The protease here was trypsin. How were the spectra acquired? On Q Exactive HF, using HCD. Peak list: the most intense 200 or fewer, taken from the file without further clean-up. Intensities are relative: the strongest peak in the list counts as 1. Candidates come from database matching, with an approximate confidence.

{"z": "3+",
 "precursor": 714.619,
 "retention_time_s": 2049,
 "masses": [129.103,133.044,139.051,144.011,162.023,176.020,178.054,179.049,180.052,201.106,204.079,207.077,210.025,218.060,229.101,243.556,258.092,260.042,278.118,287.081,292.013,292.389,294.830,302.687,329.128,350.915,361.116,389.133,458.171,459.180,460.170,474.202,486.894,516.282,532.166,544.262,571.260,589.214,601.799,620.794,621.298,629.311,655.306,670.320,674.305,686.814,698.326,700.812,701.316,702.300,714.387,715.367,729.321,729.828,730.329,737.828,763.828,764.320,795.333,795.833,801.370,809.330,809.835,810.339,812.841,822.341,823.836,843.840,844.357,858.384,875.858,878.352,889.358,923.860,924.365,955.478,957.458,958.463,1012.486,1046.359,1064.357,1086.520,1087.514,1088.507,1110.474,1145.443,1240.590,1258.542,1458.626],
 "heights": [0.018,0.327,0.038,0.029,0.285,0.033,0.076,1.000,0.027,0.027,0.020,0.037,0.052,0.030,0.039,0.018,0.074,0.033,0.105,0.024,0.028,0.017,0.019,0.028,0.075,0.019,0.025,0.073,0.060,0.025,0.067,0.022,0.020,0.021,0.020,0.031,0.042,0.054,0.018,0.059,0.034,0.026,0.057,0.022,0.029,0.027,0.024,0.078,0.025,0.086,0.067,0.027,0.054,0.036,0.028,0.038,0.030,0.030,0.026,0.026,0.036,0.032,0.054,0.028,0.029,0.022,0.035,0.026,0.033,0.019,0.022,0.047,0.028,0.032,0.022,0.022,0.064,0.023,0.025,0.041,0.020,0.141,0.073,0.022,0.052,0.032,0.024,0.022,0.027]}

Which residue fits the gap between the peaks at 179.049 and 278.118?
The step is 99.069; valine (V) has residue mass 99.068 and matches it.

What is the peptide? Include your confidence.
MPC[+57.0215]AELVREPGC[+57.0215]GC[+57.0215]C[+57.0215]SVC[+57.0215], probability 99%

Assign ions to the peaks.
ion	m/z
y(1)	179.05
y(2)	278.12
b(2)	229.10
b(3)	389.13
b(4)	460.17
b(5)	589.21
b(6)	702.30
b(7)	801.37
b(8)	957.46
b(9)	1086.52
b(11)	1240.59
b(11)^2	620.79
b(12)^2	700.81
b(13)^2	729.32
b(14)^2	809.33
b(15)^2	889.36
b(16)-H2O^2	923.86
a(2)	201.11
a(6)	674.31
int GC[+57.0215]	218.06
int PC[+57.0215]	258.09
int PC[+57.0215]A	329.13
int C[+57.0215]AE	361.12
int PC[+57.0215]AE	458.17
int C[+57.0215]AEL	474.20
int PGC[+57.0215]GC[+57.0215]	532.17
int PC[+57.0215]AEL	571.26
imm C(cam)	133.04
y(1) isotope	180.05
b(11)^2 isotope	621.30
b(12)^2 isotope	701.32
b(13)^2 isotope	729.83
b(13)^2 2nd isotope	730.33
b(14)^2 isotope	809.84
b(14)^2 2nd isotope	810.34
b(16)-H2O^2 isotope	924.37
b(8) isotope	958.46
b(9) isotope	1087.51

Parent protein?
Insulin-like growth factor-binding protein 2 (IGFBP2, P18065), residues 73 to 90.